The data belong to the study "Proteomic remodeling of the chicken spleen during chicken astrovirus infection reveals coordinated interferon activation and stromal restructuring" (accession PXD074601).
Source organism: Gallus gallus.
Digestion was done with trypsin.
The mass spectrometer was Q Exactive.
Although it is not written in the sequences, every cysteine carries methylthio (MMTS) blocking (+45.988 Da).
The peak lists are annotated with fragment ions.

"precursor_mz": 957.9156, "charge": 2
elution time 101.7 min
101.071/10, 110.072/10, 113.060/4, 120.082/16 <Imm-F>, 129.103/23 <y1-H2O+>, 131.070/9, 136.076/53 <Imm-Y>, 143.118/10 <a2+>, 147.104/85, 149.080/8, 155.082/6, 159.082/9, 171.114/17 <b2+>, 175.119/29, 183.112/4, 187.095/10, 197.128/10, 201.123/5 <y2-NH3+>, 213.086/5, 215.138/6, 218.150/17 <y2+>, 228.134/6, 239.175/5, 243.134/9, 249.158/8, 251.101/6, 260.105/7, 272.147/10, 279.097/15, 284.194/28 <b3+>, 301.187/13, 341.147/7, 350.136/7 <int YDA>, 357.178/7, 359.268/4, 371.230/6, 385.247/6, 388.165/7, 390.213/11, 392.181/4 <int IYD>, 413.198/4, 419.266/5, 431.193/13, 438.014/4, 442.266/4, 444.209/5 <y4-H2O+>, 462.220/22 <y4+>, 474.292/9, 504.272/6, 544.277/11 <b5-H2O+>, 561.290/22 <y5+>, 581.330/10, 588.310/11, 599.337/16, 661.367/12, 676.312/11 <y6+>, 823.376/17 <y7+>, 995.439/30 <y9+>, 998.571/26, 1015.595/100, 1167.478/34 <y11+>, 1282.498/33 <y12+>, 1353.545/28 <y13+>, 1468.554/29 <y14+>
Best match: LGIYDADGDGDFDVEDAK
Confidence: firm, 99%
Lower-ranked matches: n/a
PTMs: none
Molecular formula: C82H119N19O34
Monoisotopic mass: 1913.8167 Da
Share of listed intensity explained: 43%
Bond coverage: 12 of 17
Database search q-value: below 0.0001
Protein match: Aspartate beta-hydroxylase (ASPH, A0A8V0XMH1)
Taxon: Gallus gallus
Residues the ladder does not order: L1-G2, G8-D9, G10-D11, E15-D16, A17-K18